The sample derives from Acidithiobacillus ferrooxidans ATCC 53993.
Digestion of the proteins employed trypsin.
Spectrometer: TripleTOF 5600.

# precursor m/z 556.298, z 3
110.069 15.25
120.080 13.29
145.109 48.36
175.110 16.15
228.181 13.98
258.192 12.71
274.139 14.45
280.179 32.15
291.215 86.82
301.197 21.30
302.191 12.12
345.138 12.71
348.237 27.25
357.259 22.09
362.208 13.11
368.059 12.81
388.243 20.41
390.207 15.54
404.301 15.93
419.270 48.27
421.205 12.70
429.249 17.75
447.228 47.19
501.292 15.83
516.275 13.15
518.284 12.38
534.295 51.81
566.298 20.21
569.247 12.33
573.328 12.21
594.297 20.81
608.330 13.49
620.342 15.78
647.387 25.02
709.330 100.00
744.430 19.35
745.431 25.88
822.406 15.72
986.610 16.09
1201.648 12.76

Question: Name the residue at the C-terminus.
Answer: K, that is, lysine.

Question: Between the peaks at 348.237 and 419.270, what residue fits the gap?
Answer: That is a gap of 71.033, so it matches alanine (A) (residue mass 71.037).

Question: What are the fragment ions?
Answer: 291.215 -> y1 +K(+144.10) | 348.237 -> y2 +G | 419.270 -> y3 +A | 534.295 -> y4 +D | 647.387 -> y5 +I | 744.430 -> y6 +P | 390.207 -> b3 +(+144.10)-SSA | 447.228 -> b4 +G | 594.297 -> b5 +F | 709.330 -> b6 +D | 822.406 -> b7 +L | 362.208 -> a3 | 566.298 -> a5 | 120.080 -> F immonium | 145.109 -> intact tag

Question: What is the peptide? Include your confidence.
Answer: (+144.10)-SSAGFDLTPIDAGK(+144.10)
Assignment confidence: almost certain, 99%

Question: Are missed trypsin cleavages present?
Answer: No.

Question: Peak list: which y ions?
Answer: y1, y2, y3, y4, y5 and y6.